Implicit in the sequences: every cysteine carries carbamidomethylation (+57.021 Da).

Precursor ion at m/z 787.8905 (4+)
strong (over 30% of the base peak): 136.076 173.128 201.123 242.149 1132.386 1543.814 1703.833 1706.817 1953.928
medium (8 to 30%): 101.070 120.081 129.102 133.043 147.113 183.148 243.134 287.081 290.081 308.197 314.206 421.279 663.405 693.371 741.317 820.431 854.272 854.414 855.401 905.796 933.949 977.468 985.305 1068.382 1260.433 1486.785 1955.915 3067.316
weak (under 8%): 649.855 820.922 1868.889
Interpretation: GSCEPPIILEVSYCGTSPEERPILM[Oxidation]LGK 0.90
Monoisotopic mass: 3147.5290 Da
Precursor mass error: +1.2 ppm
Intensity explained: 54%
Bonds covered: 10 of 27
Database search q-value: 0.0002
Organism: Drosophila melanogaster
Neutral mass: 3147.533 Da
Ion assignments:
129.102: y1-18
133.043: immonium C(cam)
136.076: immonium Y
147.113: y1
243.134: int LE
287.081: b3-18
290.081: int CE
308.197: int PPI
421.279: int PPII
649.855: y11^2+
663.405: int PPIILE
693.371: y12^2+
741.317: b7
905.796: y24^3+
933.949: y16^2+
977.468: y17^2+
1486.785: y13
1543.814: y14
1703.833: y15
1953.928: y17

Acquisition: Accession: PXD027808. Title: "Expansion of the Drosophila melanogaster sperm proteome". Organism(s): Drosophila melanogaster. Digestion was done with trypsin. Instrument | Q Exactive.